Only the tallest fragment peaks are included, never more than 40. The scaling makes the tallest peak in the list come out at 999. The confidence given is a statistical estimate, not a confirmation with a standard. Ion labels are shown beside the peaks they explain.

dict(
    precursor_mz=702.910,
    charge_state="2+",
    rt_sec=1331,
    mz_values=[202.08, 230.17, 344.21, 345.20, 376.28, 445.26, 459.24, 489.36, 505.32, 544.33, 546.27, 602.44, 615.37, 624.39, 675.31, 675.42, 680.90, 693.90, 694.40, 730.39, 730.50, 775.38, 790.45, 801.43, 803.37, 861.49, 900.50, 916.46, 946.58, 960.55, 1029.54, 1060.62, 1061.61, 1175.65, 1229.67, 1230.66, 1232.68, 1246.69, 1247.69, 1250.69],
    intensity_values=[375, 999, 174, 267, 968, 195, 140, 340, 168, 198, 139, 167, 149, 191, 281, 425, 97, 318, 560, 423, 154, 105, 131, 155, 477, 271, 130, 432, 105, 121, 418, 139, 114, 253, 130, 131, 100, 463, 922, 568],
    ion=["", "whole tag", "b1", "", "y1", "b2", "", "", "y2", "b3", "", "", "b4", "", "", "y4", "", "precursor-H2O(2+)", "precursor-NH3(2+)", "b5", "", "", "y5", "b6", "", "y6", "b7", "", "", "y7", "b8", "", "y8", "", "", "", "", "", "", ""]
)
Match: (tmt)-NTVADAVEK(tmt)
Estimated confidence: 99%
Modifications: a TMT 6/10/11-plex tag on the N-terminus and a TMT 6/10/11-plex tag on K9
Chemical formula: C55[13C]8H107N13[15N]2O20
Calculated monoisotopic mass: 1403.8026 Da
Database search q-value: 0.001
Peptide ends: one end was not made by the enzyme

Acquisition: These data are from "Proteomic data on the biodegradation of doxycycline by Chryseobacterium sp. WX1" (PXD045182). Species: Chryseobacterium sp. P567. Sample conditions: strain: WX1; material: cells; time: 24 h; medium: doxycycline degradation medium. Digest: trypsin. How were the spectra acquired? On Orbitrap Exploris 480, using HCD.